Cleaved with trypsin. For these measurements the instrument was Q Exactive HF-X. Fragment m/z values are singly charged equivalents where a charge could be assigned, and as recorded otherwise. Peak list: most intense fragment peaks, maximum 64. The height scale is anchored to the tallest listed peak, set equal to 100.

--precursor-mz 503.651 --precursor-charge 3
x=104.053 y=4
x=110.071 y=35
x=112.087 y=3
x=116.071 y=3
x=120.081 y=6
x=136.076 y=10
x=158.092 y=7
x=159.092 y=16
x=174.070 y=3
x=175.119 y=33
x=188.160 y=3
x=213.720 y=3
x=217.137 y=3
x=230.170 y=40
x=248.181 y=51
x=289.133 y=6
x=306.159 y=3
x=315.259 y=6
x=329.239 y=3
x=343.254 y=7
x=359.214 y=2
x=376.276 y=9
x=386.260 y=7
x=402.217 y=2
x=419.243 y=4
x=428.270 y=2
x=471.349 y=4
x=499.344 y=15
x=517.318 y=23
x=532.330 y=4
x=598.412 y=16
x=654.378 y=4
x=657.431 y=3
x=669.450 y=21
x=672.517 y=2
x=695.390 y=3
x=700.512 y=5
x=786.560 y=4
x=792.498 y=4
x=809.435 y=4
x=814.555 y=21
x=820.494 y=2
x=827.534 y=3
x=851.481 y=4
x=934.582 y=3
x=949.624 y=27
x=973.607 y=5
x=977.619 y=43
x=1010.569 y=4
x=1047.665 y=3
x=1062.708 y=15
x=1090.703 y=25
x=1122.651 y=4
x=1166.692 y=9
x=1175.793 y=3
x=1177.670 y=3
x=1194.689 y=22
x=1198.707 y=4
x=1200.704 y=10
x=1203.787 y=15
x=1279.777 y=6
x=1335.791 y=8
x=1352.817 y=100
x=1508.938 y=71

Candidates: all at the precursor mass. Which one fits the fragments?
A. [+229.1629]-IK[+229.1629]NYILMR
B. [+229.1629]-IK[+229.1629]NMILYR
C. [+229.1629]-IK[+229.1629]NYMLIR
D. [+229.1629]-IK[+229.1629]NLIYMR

A, which is [+229.1629]-IK[+229.1629]NYILMR. Ion matches (b and y): 13 for A, 7 for B, 9 for C and 9 for D.

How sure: confident
Matched peaks: 1508.938 is precursor | 977.619 is b4 | 230.170 is cleaved tag | 175.119 is y1 | 949.624 is a4 | 1090.703 is b5 | 814.555 is b3 | 1203.787 is b6 | 1062.708 is a5 | 136.076 is Y immonium | 1166.692 is y7 | 158.092 is y1-NH3 | 343.254 is b1 | 315.259 is a1 | 289.133 is y2-NH3 | 700.512 is b2 | 419.243 is y3 | 809.435 is y6 | 786.560 is a3 | 104.053 is M immonium | 532.330 is y4 | 112.087 is R-NH3 immonium | 695.390 is y5 | 306.159 is y2 | 1175.793 is a6 | 672.517 is a2 | 402.217 is y3-NH3